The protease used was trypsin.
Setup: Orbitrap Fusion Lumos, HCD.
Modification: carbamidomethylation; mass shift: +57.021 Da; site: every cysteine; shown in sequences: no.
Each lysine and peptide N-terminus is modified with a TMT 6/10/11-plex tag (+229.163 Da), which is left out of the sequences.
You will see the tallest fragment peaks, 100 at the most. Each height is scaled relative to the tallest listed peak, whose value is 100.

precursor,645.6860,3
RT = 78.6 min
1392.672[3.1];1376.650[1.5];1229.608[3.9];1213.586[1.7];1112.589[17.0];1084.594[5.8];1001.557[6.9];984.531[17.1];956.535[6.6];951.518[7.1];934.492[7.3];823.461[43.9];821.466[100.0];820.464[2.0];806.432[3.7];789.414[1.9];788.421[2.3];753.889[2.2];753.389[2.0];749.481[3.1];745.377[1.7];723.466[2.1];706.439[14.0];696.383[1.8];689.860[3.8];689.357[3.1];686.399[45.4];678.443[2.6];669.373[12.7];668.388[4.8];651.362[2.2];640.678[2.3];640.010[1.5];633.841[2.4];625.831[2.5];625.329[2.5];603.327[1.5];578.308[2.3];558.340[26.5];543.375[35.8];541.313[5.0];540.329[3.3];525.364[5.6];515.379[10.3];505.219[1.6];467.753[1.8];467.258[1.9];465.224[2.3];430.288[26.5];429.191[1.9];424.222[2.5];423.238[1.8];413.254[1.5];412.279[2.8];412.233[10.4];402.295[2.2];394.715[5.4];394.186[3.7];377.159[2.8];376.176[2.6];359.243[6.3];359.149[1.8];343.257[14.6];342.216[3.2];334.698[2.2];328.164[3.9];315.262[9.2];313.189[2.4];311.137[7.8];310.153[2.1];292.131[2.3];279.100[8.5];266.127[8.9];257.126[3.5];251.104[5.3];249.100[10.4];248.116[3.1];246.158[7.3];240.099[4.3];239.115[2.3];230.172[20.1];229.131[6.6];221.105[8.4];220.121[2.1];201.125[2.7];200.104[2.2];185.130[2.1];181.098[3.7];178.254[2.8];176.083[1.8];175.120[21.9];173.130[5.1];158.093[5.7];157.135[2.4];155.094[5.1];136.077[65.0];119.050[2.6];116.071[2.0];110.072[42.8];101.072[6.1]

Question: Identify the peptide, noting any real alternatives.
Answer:
- ISIYDYQHQQALAR - high

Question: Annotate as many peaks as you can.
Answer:
ion	m/z
b5	821.466
imm(Y)	136.077
y6	686.399
y7	823.461
imm(H)	110.072
b3	543.375
b2	430.288
y5	558.340
y1	175.120
tag ion	230.172
b6	984.531
b7	1112.589
b1	343.257
b4	706.439
y6-NH3	669.373
y7^2	412.233
a3	515.379
a1	315.262
internal-QH	266.127
internal-YD	279.100
y8-NH3	934.492
y2	246.158
y8	951.518
a6	956.535
y2-NH3	229.131
y3	359.243
imm(Q)	101.072
a7	1084.594
y1-NH3	158.093
b3-H2O	525.364
internal-YD-CO	251.104
internal-SI-CO	173.130
y5-NH3	541.313
y10	1229.608
internal-QQA	328.164
b9^2 13C	689.860
internal-QHQ	394.186
y7-NH3	806.432
internal-QQ	257.126
y3-NH3	342.216
b9^2	689.357
y11	1392.672
b2-H2O	412.279
internal-SI	201.125
a4	678.443
b8^2 13C	625.831
b8^2	625.329
internal-AL-CO	157.135
internal-QAL	313.189
internal-YQ	292.131
internal-HQQA	465.224
b10^2 13C	753.889
internal-QA	200.104
a2	402.295
internal-AL	185.130
b10^2	753.389
internal-YQH	429.191
y8-NH3^2	467.753
precursor-NH3^3	640.010
y4-NH3	413.254

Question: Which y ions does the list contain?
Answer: y1, y2, y3, y5, y6, y7, y8, y10 and y11.

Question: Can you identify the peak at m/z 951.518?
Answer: The ion y8 accounts for m/z 951.518: the last 8 residues (QHQQALAR), charge 1+.

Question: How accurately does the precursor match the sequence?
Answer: The deviation from the calculated m/z of 645.6810 is +7.7 ppm.

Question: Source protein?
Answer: Outer membrane efflux protein (Dhaf_4479, B8FWI2), residues 90 to 103.